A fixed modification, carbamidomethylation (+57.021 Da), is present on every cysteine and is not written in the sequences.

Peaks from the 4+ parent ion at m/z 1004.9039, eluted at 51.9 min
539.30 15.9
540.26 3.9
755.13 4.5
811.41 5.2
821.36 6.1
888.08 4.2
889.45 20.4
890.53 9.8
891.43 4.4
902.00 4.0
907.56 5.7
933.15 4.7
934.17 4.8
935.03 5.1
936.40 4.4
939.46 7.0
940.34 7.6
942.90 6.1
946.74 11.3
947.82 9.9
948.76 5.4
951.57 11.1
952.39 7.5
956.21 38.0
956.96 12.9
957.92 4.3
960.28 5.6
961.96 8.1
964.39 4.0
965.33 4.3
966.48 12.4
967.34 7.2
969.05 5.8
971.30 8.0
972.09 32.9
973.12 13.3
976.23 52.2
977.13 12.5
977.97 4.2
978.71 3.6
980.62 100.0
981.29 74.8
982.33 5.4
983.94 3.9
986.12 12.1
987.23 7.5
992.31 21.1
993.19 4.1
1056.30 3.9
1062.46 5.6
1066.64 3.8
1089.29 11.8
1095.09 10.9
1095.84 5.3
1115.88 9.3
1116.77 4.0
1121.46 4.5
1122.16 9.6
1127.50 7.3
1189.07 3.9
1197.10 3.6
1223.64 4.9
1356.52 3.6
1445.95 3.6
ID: no confident match
Observed mass: 4015.586 Da

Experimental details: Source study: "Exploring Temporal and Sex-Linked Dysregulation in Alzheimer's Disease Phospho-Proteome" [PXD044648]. The sample was prepared from Mus musculus. Recorded for this sample: material: hippocampus; time: 9 months of age; extract: TiO2-enriched phosphopeptides. The digestion used trypsin. Note that the data were acquired on LTQ Orbitrap Elite with CID fragmentation. Fragment masses are of low resolution, good to about 0.5 m/z.